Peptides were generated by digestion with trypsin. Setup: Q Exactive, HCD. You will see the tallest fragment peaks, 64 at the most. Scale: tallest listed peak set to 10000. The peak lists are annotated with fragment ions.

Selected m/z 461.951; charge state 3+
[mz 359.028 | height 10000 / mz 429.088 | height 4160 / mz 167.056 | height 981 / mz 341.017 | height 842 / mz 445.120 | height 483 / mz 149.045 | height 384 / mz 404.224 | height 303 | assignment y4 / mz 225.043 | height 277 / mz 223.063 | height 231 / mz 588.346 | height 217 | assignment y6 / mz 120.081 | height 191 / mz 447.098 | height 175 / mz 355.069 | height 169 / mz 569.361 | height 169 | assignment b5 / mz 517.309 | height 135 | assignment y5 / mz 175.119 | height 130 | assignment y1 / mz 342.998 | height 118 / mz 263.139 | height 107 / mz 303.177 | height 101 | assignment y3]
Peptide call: KVDIIVQALTGAR
Confidence in the match: 90%
Formula: C61H110N18O18
Matched intensity: 6%